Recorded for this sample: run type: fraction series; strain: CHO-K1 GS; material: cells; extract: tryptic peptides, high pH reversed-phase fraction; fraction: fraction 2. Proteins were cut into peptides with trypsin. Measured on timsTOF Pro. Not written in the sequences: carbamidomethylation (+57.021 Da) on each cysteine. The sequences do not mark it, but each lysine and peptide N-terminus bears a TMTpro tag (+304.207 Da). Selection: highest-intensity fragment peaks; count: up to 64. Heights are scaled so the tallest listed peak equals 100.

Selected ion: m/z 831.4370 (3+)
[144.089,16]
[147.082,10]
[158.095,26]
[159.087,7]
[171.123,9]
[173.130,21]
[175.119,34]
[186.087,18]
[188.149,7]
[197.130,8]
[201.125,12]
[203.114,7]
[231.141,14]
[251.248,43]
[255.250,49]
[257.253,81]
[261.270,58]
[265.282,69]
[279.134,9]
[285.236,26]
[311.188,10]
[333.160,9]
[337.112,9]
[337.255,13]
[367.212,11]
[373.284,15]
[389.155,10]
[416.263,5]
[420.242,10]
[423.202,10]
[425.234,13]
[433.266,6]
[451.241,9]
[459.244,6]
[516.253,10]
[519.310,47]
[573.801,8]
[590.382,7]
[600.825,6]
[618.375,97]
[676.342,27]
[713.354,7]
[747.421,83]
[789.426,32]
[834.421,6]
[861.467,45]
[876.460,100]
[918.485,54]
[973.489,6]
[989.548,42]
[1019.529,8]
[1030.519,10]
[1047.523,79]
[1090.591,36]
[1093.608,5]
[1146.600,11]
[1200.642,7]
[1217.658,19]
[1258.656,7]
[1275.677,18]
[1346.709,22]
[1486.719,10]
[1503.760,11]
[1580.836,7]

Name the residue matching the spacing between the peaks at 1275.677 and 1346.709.
Measured gap 71.032 versus residue mass 71.037: a match to alanine (A).

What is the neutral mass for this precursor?
Taking the proton mass 1.00728 off the m/z and then multiplying by 3 gives 2491.289 Da.

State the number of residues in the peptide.
Its length is 20 residues.

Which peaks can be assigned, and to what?
m/z 175.119: y1+
m/z 416.263: y3+
m/z 676.342: y5+
m/z 789.426: y6+
m/z 876.460: y7+
m/z 989.548: y8+
m/z 1090.591: y9+
m/z 1275.677: y11+
m/z 1346.709: y12+
m/z 420.242: b1+
m/z 519.310: b2+
m/z 618.375: b3+
m/z 747.421: b4+
m/z 861.467: b5+
m/z 918.485: b6+
m/z 1047.523: b7+
m/z 1146.600: b8+
m/z 1503.760: b12+
m/z 158.095: y1-NH3+
m/z 1200.642: y10-H2O+
m/z 600.825: y10-H2O++
m/z 1258.656: y11-NH3+
m/z 1486.719: b12-NH3+
m/z 590.382: a3+
m/z 1019.529: a7+
m/z 173.130: LS-CO internal
m/z 186.087: GQ internal
m/z 201.125: LS internal

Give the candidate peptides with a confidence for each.
DVVENGEVAGQTLSLMEQLR 0.99

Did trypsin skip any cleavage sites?
There are none.

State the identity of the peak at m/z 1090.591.
What appears at m/z 1090.591 is y9+, namely the last 9 residues (TLSLMEQLR), charge 1+.

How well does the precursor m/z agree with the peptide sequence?
Expected m/z 831.4377; deviation -0.9 ppm.